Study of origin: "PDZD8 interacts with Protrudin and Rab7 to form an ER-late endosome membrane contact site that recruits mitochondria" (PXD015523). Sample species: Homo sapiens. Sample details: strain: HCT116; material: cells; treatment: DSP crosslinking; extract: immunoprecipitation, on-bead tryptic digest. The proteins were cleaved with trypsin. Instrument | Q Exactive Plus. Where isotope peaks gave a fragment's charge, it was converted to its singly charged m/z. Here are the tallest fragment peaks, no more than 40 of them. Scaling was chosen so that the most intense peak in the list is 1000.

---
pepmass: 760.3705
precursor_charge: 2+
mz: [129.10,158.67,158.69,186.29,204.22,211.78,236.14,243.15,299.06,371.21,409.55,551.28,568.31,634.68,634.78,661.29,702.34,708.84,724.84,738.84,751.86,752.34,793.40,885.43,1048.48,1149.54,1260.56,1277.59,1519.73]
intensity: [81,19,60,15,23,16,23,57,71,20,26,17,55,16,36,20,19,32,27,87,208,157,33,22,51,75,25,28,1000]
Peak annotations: 129.10: y1-H2O, 243.15: b2, 371.21: y3, 751.86: precursor-NH3^2, 885.43: b8-CH4SO, 1048.48: b9, 1149.54: b10, 1260.56: y11-NH3, 1277.59: y11, 1519.73: precursor
Suggested sequence: NKC(+57.02)QLM(+15.99)ASVTSHK
Conf.: probable, 90%
Modified residues: carbamidomethylation on C3 and oxidation on M6
Monoisotopic mass: 1518.7283 Da
Mass error: -1.2 ppm
Share of listed intensity explained: 68%
Backbone bonds with an ion: 3 of 12
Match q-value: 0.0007
Protein match: HAUS augmin-like complex subunit 3 (HAUS3, Q68CZ6)
Location: 121-133
Organism: Homo sapiens
Measured neutral mass: 1518.726 Da